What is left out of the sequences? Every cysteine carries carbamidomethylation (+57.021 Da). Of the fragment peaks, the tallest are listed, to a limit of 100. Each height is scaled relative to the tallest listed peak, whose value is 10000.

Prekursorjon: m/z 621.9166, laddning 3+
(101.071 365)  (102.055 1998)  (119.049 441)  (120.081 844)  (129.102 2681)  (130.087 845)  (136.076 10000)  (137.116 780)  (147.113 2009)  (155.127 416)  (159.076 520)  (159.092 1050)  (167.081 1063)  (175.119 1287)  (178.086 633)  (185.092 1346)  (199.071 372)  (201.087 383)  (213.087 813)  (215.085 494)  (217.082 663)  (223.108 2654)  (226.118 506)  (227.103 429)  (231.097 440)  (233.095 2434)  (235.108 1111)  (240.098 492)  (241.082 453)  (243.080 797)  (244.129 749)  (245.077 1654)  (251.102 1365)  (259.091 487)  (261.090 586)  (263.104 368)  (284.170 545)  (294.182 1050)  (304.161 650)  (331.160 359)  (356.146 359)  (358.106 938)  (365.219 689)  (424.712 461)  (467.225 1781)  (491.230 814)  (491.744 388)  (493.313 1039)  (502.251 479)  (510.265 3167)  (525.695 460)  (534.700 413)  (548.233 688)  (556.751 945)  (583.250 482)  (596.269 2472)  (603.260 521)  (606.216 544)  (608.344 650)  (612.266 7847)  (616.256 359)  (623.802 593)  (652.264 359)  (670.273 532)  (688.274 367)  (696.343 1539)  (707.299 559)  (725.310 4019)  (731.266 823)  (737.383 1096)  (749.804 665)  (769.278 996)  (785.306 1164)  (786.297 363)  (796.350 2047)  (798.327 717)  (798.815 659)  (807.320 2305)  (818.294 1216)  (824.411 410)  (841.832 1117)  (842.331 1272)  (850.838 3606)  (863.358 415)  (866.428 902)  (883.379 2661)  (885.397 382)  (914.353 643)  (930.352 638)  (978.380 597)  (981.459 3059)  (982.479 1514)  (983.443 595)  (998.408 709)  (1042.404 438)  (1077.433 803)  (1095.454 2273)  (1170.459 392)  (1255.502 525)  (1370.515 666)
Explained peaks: 175.119 -> y1 | 304.161 -> y2 | 467.225 -> y3 | 596.269 -> y4 | 725.310 -> y5 | 796.350 -> y6 | 883.379 -> y7 | 998.408 -> y8 | 1095.454 -> y9 | 548.233 -> y9^2 | 1370.515 -> y11 | 749.804 -> y12^2 | 807.320 -> y13^2 | 850.838 -> y14^2 | 251.102 -> b2 | 769.278 -> b6 | 534.700 -> b9^2 | 707.299 -> y5-H2O | 798.815 -> y13-NH3^2 | 841.832 -> y14-H2O^2 | 842.331 -> y14-NH3^2 | 233.095 -> b2-H2O | 525.695 -> b9-H2O^2 | 223.108 -> a2 | 159.076 -> int. SA | 185.092 -> int. PD-CO | 201.087 -> int. AE | 213.087 -> int. PD | 231.097 -> int. EE-CO | 241.082 -> int. EE-H2O | 244.129 -> int. N[+0.9840]K | 259.091 -> int. EE | 331.160 -> int. SN[+0.9840]K | 102.055 -> imm(E) | 136.076 -> imm(Y)
Sequences that fit: {"YSN[+0.9840]KDCPDSAEEYER": "near certain, 99%"}
PTMs: deamidation on N3
Formula: C76H110N20O33S
Monoisotopic mass: 1862.7265 Da
Matched intensity: 48%
From protein: Cytoplasmic FMR1-interacting protein 1 (CYFIP1, Q7L576)
Observed mass: 1862.728 Da
Residues the ladder does not order: D5-C6

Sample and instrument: Taxonomy: Homo sapiens. Sample details: material: prostate tissue, FFPE radical prostatectomy; extract: whole cell protein extract, FASP digest; method: super-SILAC spike-in, SAX fractionation, Q Exactive. The peptides come from proteins digested with trypsin. The peptide ions were fragmented by HCD.